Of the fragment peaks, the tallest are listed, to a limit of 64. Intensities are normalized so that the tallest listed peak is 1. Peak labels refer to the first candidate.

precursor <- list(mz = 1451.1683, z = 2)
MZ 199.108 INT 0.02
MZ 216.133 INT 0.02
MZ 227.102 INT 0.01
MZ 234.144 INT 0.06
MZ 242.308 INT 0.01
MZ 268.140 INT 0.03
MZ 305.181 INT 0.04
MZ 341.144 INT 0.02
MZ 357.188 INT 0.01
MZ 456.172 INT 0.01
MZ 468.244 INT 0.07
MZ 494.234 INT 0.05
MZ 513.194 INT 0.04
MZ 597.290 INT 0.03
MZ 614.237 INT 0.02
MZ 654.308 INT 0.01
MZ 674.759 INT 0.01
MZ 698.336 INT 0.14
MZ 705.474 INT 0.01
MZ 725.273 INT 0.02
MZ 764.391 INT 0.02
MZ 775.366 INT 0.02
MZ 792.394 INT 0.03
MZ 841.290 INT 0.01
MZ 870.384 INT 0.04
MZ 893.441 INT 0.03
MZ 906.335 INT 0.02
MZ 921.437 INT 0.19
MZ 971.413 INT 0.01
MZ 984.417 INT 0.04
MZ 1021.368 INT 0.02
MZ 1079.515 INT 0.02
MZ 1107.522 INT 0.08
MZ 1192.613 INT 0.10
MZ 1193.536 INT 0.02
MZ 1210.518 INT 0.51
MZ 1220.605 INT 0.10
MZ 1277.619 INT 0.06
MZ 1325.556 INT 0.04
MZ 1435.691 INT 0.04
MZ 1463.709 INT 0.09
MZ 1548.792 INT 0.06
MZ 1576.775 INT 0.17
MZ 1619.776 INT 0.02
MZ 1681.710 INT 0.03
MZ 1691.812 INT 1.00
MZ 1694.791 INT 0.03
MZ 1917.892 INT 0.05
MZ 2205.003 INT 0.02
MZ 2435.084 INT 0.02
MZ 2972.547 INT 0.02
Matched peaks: internal PE-CO 199.108, y2-H2O 216.133, internal PE 227.102, y2 234.144, b2 268.140, y3 305.181, internal PEN 341.144, internal WIG 357.188, internal DPEN 456.172, y4 468.244, b4 494.234, internal PENGD 513.194, y5 597.290, internal PENGDT 614.237, internal PEQGLE 654.308, y6 698.336, b7-NH3 775.366, b7 792.394, y8 870.384, a8 893.441, b8 921.437, y9 984.417, b9 1107.522, a10 1192.613, y11 1210.518, b10 1220.605, b11 1277.619, y12 1325.556, b12 1463.709, a13 1548.792, b13 1576.775, y15 1681.710, b14 1691.812, b16 1917.892, y19-H2O 2205.003
Candidate: [-17.0265]-QRPEQGLEWIGWIDPENGDTEYASK, 0.99
Modifications: cyclisation to pyroglutamate on the N-terminus; Calculated mass: 2900.3253 Da; Precursor error: -1.1 ppm; Explained intensity: 91%; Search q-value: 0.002; Observed mass: 2900.322 Da

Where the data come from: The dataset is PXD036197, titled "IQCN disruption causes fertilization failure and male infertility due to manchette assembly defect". Organism(s): Mus musculus. Sample details: strain: C57BL/6J; material: testis; time: 8 weeks of age; extract: calmodulin immunoprecipitation eluate. The peptides come from proteins digested with trypsin. Run on Q Exactive HF. Where isotope peaks gave a fragment's charge, it was converted to its singly charged m/z.